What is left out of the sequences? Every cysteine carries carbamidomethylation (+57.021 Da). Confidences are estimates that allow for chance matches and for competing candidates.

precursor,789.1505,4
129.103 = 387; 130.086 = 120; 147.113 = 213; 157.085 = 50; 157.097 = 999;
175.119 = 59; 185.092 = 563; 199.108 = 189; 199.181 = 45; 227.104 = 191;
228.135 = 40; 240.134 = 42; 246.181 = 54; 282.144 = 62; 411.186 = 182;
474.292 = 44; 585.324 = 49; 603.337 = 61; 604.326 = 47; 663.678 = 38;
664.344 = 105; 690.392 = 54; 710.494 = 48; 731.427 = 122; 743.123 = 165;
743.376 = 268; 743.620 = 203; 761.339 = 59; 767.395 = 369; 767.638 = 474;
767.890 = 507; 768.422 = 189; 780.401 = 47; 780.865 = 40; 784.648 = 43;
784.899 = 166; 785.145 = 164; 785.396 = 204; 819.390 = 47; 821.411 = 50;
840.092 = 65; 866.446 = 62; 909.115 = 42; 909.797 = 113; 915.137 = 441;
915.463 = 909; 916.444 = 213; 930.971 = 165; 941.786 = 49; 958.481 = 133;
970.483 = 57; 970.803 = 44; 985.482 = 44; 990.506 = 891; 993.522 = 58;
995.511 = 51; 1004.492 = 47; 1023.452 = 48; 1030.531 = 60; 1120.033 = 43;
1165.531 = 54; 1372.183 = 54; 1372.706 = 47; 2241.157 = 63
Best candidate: SPPEPEKEEAAKEEATKEEEAIKEEVVK (very strong)
Mods: none
Formula: C135H221N33O53
Theoretical neutral mass: 3152.5612 Da
Error: +3.7 ppm
Matched intensity: 60%
Taxon: Homo sapiens
Neutral mass: 3152.573 Da
Stretches of unproven order: S1-P2, P5-E9, E14-E20, A21-I22, E25-V26
Peak labels: 147.113 is y1; 246.181 is y2; 474.292 is y4; 603.337 is y5; 731.427 is y6; 866.446 is y15^2; 930.971 is y16^2; 663.678 is y17^3; 1030.531 is y18^2; 1372.183 is y24^2; 915.137 is y24^3; 990.506 is y26^3; 743.123 is y26^4; 185.092 is b2; 282.144 is b3; 411.186 is b4; 1023.452 is b9; 1165.531 is b11; 1120.033 is b20^2; 129.103 is y1-18; 130.086 is y1-17; 585.324 is y5-18; 157.097 is a2; 784.648 is precursor-18^4; 784.899 is precursor-17^4; 199.108 is internal-PE-28; 227.104 is internal-PE; 743.376 is y26^4+i; 743.620 is y26^4+2i; 785.145 is precursor-17^4+i; 785.396 is precursor-17^4+2i

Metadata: Sample from Homo sapiens. Ions fragmented via HCD.